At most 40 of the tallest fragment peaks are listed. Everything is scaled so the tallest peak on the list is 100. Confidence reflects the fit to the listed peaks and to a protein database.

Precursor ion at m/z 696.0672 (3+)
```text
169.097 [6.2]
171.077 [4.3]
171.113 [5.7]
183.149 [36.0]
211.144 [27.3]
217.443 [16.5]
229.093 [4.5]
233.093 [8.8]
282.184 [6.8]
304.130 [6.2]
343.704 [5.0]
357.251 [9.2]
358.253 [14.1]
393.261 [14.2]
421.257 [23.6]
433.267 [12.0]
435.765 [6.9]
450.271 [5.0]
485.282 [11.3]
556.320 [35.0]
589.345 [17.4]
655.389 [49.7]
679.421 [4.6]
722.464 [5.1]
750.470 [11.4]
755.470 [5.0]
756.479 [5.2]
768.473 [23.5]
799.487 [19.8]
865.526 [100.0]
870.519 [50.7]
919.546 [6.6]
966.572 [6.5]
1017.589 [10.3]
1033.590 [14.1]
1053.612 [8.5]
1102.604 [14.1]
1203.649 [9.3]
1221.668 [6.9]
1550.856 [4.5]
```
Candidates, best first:
#1 GLLHPAPLAYSTPLVAARAAP (0.99)
Calculated mass: 2085.1735 Da
Error: +3.0 ppm
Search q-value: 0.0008
Species: Hermetia illucens
Precursor neutral mass: 2085.180 Da
Explained peaks: 485.282 is y5, 556.320 is y6, 655.389 is y7, 768.473 is y8, 865.526 is y9, 433.267 is y9++, 966.572 is y10, 1053.612 is y11, 171.113 is b2, 421.257 is b4, 589.345 is b6, 343.704 is b7++, 799.487 is b8, 870.519 is b9, 435.765 is b9++, 1033.590 is b10, 1221.668 is b12, 169.097 is y2-H2O, 1550.856 is y16-H2O, 1102.604 is b11-H2O, 1203.649 is b12-H2O, 393.261 is a4, 183.149 is internal PL-CO, 211.144 is internal PL, 282.184 is internal APL, 450.271 is internal PAPLA

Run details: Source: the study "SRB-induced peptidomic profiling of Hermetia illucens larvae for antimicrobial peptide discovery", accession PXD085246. The material is from Hermetia illucens. Experimental condition: material: whole larvae; time: fifth-instar larvae, 24 h after challenge; treatment: untreated control; extract: 8 M urea lysate, ultrafiltration filtrate (peptides). These are peptides measured without any protease digest. Spectra from Q Exactive HF-X, fragmentation method HCD.